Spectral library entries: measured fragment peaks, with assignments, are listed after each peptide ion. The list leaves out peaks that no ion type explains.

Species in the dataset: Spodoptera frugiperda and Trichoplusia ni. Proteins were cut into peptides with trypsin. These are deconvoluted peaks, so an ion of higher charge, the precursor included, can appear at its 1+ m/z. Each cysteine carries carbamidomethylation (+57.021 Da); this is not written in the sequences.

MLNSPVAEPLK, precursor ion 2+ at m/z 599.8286
129.102  95 y1-H2O
130.087  43 y1-NH3
147.113  84 y1
217.137  100 a2
245.132  24 b2
260.197  29 y2
357.250  59 y3
753.452  48 y7
954.529  32 y9
Match confidence: very strong

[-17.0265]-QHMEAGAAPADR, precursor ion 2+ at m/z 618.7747
110.072  8 immonium H
158.092  4 y1-NH3
175.119  46 y1
221.103  35 a2
249.098  100 b2
261.091  4 internal ME
284.123  3 internal PAD
332.128  4 internal MEA
352.143  6 a3
380.139  29 b3
441.210  12 y4-NH3
458.238  22 y4
481.186  6 a4
509.181  21 b4
529.273  10 y5
580.218  7 b5
600.312  6 y6
637.239  8 b6
657.331  35 y7
728.368  30 y8
839.400  5 y9-H2O
857.411  22 y9
988.452  17 y10
Match confidence: very strong

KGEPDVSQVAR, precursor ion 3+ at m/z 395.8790
143.118  17 internal VA-CO
158.092  15 y1-NH3
171.113  9 internal VA
175.119  74 y1
186.124  10 b2
213.087  22 internal PD
216.098  22 internal SQ
229.130  15 y2-NH3
246.156  42 y2
297.156  11 b3-H2O
312.154  11 internal PDV
315.166  42 b3
345.224  67 y3
456.256  34 y4-NH3
473.283  45 y4
527.246  100 b5
543.289  12 y5-NH3
560.315  58 y5
598.319  11 a6
626.314  25 b6
Match confidence: very strong